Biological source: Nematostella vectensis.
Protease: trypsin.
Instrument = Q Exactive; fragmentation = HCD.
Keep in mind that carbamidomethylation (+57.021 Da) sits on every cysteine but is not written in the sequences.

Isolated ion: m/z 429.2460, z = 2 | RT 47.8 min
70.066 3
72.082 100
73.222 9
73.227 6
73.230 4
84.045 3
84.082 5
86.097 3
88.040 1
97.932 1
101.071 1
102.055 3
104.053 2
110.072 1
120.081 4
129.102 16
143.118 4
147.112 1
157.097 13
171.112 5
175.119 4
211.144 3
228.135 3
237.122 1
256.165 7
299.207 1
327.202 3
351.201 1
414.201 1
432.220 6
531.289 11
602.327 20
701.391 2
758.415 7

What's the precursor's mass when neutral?
Applying (m/z − 1.00728) × 2 yields 856.477 Da.

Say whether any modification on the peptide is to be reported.
No reportable modification.

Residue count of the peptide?
The peptide is 8 residues long.

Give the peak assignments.
  175.119 y1 +R
  432.220 y3 +QE
  531.289 y4 +V
  602.327 y5 +A
  701.391 y6 +V
  351.201 y6++
  758.415 y7 +G
  157.097 b2 +VG
  256.165 b3 +V
  327.202 b4 +A
  129.102 a2
  299.207 a4
  143.118 int(VA-CO)
  171.112 int(VA)
  228.135 int(VQ)
  72.082 immonium V
  84.045 immonium E-H2O
  101.071 immonium Q
  102.055 immonium E

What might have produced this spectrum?
VGVAVQER
Confidence: near certain, 99%
Close rivals: none in contention

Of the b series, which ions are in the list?
b2, b3 and b4.

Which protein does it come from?
aldehyde dehydrogenase (NAD(+)) (NEMVEDRAFT_v1g175287, A7SXC6), residues 286 to 293 (not unique: other genes encoding it, 1).